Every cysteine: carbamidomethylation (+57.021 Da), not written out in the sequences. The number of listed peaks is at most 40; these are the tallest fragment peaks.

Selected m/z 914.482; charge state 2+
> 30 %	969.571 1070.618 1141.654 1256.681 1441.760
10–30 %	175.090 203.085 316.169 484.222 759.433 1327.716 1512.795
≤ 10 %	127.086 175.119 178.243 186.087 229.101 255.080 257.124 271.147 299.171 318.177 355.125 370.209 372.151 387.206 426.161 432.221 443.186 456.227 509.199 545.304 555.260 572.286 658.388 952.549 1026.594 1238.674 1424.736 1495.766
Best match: AMIANADATPLTLLNE[Methyl]R (prob. 90%)
Modifications: methylation on E16 | Molecular formula: C78H134N22O26S | Matched intensity: 91% | Bond coverage: 14 of 16 | Neutral mass: 1826.949 Da | Residues the ladder does not order: A1-M2, P10-L11
Fragment assignments: a2 at 175.090; y1 at 175.119; internal-AN at 186.087; b2 at 203.085; internal-ANA at 257.124; internal-IAN at 299.171; b3 at 316.169; y2 at 318.177; internal-IANA at 370.209; internal-ANAD at 372.151; b4 at 387.206; y3 at 432.221; b5-NH3 at 484.222; y4 at 545.304; b6-NH3 at 555.260; b6 at 572.286; y5 at 658.388; y6 at 759.433; y8-NH3 at 952.549; y8 at 969.571; y9 at 1070.618; y10 at 1141.654; y11-H2O at 1238.674; y11 at 1256.681; y12 at 1327.716; y13-NH3 at 1424.736; y13 at 1441.760; y14-NH3 at 1495.766; y14 at 1512.795

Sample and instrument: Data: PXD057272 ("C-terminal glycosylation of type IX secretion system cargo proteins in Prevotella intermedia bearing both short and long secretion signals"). The sample was obtained from Prevotella intermedia ATCC 25611 = DSM 20706. Digestion enzyme: trypsin. Note that the data were acquired on Orbitrap Fusion Lumos with HCD fragmentation.